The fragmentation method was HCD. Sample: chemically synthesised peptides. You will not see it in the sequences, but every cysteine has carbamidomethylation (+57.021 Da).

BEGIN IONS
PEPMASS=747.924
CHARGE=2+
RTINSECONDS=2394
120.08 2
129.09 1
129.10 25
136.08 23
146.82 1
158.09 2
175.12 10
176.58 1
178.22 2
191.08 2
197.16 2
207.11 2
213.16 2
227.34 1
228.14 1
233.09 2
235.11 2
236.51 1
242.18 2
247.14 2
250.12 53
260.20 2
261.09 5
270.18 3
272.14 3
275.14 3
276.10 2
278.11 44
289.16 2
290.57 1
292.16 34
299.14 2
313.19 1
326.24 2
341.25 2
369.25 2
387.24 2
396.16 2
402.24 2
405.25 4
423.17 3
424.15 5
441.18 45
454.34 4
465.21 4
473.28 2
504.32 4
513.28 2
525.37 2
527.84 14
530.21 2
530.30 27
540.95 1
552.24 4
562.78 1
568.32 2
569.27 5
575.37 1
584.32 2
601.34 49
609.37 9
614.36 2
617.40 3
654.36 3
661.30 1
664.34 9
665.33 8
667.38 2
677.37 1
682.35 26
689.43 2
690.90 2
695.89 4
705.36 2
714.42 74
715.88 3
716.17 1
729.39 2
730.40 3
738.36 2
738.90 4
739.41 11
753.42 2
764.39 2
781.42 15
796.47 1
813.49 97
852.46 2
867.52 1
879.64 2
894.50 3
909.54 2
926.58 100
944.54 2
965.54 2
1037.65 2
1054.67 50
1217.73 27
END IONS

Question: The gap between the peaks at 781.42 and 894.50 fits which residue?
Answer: They sit 113.08 apart, and that matches leucine or isoleucine (L/I) (residue mass 113.08).

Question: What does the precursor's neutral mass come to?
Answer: M = (m/z − 1.00728) × 2 = 1493.833 Da.

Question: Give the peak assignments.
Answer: immonium Y 136.08, y1-NH3 158.09, y1 175.12, int(LV) 213.16, int(LN) 228.14, int(KL) 242.18, a2 250.12, b2-NH3 261.09, y2-NH3 272.14, b2 278.11, y2 289.16, int(YK) 292.16, int(IAGA) 313.19, int(LVI) 326.24, int(KLV) 341.25, y3 402.24, int(YKL) 405.25, b3-H2O 423.17, b3-NH3 424.15, b3 441.18, int(KLVI) 454.34, y4 473.28, int(YKLV) 504.32, y5-NH3 513.28, y10 2+ 527.84, y5 530.30, b4-NH3 552.24, int(YYKL) 568.32, b4 569.27, y6-NH3 584.32, y6 601.34, y11 2+ 609.37, a5 654.36, b5-H2O 664.34, b5-NH3 665.33, b5 682.35, y12 2+ 690.90, y7 714.42, prec-NH3 2+ 739.41, b6-NH3 764.39, b6 781.42, y8-NH3 796.47, y8 813.49, b7 894.50, y9 926.58, b8 965.54, y10-NH3 1037.65, y10 1054.67, y11 1217.73

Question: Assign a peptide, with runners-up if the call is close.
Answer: NYYKLVIAGALNR
Est. probability: 0.99

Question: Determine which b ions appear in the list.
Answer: b2, b3, b4, b5, b6, b7 and b8.

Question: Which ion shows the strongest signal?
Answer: That peak, m/z 926.58, is y9: the last 9 residues (LVIAGALNR), charge 1+.

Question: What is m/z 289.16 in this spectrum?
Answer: m/z 289.16 is due to y2, that is, the last 2 residues (NR), charge 1+.

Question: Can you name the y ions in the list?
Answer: y1, y2, y3, y4, y5, y6, y7, y8, y9, y10, y11 and y12.